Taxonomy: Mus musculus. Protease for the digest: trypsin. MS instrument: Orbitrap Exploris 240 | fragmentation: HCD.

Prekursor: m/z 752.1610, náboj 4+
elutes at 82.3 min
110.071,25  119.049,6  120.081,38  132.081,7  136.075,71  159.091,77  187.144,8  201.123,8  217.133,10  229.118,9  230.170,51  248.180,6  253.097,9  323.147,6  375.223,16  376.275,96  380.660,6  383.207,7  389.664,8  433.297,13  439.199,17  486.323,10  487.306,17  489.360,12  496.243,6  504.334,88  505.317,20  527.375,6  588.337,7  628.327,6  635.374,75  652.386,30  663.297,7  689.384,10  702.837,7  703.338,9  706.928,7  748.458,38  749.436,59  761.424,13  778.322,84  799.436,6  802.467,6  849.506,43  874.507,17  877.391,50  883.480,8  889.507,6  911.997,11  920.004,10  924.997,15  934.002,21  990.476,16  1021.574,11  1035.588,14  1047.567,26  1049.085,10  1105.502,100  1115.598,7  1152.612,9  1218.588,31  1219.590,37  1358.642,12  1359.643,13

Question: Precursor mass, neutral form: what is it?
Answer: First m/z − 1.00728, then × 4: 3004.615 Da.

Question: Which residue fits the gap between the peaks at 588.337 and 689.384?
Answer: For a gap of 101.047, the match is threonine (T), with residue mass 101.048.

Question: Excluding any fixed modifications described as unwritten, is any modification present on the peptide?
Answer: Yes, report a TMT 6/10/11-plex tag on the N-terminus and a TMT 6/10/11-plex tag on K22.

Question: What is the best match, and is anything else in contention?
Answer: [+229.1629]-GLGMTLSYLFREPATINYPFEK[+229.1629] - very strong

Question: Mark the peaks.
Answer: 376.275 [y1]; 136.075 [imm(Y)]; 749.436 [y4]; 230.170 [tag ion]; 120.081 [imm(F)]; 652.386 [y3]; 1047.567 [b17^2+]; 934.002 [b15^2+]; 505.317 [y2]; 487.306 [y2-H2O]; 375.223 [y4^2+]; 924.997 [b15-H2O^2+]; 689.384 [b5]; 883.480 [b14^2+]; 588.337 [b4]; 802.467 [b6]; 889.507 [b7]; 799.436 [b12^2+]
Likely co-fragmented peptide: [+229.1629]-DC[+57.0215]GTDVLDLWTLMQK[+229.1629], 3+, precursor 751.73. Ions: 504.334 [y2]; 635.374 [y3]; 663.297 [b4]; 748.458 [y4]; 778.322 [b5]; 849.506 [y5]; 877.391 [b6]; 990.476 [b7]; 1035.588 [y6]; 1105.502 [b8]; 1218.588 [b9]